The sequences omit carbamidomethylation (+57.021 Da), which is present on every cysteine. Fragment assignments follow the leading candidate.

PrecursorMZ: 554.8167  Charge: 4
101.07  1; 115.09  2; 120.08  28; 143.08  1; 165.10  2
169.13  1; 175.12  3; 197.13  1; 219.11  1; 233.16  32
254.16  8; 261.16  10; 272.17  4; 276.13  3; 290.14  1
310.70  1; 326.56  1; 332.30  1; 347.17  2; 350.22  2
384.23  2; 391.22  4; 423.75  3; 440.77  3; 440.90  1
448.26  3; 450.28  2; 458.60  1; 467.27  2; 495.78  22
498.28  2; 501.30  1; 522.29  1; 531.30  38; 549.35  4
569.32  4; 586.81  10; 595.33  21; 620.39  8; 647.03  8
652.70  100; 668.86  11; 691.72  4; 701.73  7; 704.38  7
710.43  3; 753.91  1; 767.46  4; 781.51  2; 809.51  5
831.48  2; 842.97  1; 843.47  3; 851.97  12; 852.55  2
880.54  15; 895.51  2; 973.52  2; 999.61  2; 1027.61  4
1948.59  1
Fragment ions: 175.12 is y1 +R | 272.17 is y2 +P | 350.22 is y6 2+ | 423.75 is y7 2+ +F | 467.27 is y8 2+ +S | 495.78 is y9 2+ +G | 531.30 is y10 2+ +A | 595.33 is y11 2+ +Q | 668.86 is y12 2+ +F | 704.38 is y13 2+ +A | 753.91 is y14 2+ +V | 851.97 is y16 2+ +PV | 652.70 is y18 3+ +PR | 701.73 is y19 3+ +F | 261.16 is b2 +LF | 710.43 is b6 | 809.51 is b7 +V | 880.54 is b8 +A | 440.77 is b8 2+ | 1027.61 is b9 +F | 254.16 is y2-H2O | 498.28 is y4-NH3 | 569.32 is y5-NH3 | 973.52 is y9-NH3 | 522.29 is y10-H2O 2+ | 586.81 is y11-NH3 2+ | 843.47 is y16-NH3 2+ | 842.97 is b16-NH3 2+ | 233.16 is a2 | 781.51 is a7 | 852.55 is a8 | 999.61 is a9 | 169.13 is int(PV-CO) | 197.13 is int(PV) | 219.11 is int(AF) | 276.13 is int(FQ) | 347.17 is int(AFQ) | 450.28 is int(PRPV) | 549.35 is int(PRPVV) | 620.39 is int(PRPVVA) | 101.07 is immonium Q | 120.08 is immonium F
Best hit: LFPRPVVAFQAGSFLASRPR - 0.99
Intensity explained: 90%
Species: Homo sapiens
Neutral mass: 2215.238 Da
Residues the ladder does not order: P3-R4, P5-V6, L15-R18

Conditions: Taxonomy: Homo sapiens. Sample conditions: run type: fraction series; material: purified dynactin complex from brain; treatment: BS3 crosslinking; dose: 1.5 mM BS3; time: 2 hours crosslinking at 4 °C; extract: peptide size exclusion crosslink enrichment; fraction: SEC fraction 10. Digestion enzyme: trypsin. Mass spectrometer: Orbitrap Fusion Lumos.